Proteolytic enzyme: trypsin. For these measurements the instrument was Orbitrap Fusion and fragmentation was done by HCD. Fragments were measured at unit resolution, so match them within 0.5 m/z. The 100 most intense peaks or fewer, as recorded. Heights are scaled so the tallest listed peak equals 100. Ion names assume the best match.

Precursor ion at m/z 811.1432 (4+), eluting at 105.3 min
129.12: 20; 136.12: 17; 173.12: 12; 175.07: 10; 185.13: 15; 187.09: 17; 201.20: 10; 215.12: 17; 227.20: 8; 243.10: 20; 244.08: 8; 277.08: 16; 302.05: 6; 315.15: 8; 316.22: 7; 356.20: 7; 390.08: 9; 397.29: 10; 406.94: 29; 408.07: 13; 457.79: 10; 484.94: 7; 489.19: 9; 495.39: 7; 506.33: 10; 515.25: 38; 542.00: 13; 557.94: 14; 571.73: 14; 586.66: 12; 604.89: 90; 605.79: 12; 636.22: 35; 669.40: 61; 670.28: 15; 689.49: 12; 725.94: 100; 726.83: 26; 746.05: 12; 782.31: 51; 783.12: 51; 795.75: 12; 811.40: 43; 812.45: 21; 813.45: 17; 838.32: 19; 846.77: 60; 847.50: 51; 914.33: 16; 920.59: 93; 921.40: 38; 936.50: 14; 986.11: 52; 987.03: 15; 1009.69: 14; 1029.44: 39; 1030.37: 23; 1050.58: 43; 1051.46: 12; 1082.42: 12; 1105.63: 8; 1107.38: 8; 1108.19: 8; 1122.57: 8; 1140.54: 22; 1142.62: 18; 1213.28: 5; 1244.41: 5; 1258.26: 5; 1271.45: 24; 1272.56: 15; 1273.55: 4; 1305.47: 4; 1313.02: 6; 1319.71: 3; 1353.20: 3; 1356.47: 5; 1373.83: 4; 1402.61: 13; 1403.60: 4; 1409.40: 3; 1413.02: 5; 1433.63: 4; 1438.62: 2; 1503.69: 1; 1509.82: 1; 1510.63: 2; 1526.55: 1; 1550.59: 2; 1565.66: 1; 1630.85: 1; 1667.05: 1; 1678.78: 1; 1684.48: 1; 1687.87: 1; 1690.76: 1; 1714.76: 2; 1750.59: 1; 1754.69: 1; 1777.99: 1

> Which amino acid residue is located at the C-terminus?
It is arginine (R).

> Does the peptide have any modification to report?
None to report.

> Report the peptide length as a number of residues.
Length: 27 residues.

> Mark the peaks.
175.07 (y1), 406.94 (y6(2+)), 604.89 (y10(2+)), 669.40 (y11(2+)), 725.94 (y12(2+)), 782.31 (y13(2+)), 846.77 (y14(2+)), 920.59 (y15(2+)), 986.11 (y16(2+)), 1050.58 (y17(2+)), 1107.38 (y18(2+)), 215.12 (b2), 914.33 (b8), 457.79 (b8(2+)), 1029.44 (b9), 515.25 (b9(2+)), 1142.62 (b10), 571.73 (b10(2+)), 1271.45 (b11), 636.22 (b11(2+)), 1402.61 (b12), 1678.78 (b14), 1122.57 (b19(2+)), 1244.41 (b22(2+)), 1319.71 (y11-18), 1433.63 (y12-17), 187.09 (a2), 136.12 (imm. Y), 1030.37 (b9+i), 1272.56 (b11+i), 1403.60 (b12+i)

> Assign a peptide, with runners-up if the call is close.
VDARQDQTDIEMFELLEPIADGFRNYR
Reliability: very high

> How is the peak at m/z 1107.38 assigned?
The signal at m/z 1107.38 corresponds to y18(2+), namely the last 18 residues (IEMFELLEPIADGFRNYR), charge 2+.

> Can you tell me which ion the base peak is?
The ion y12(2+) gives the peak at m/z 725.94; it corresponds to the last 12 residues (LEPIADGFRNYR), charge 2+.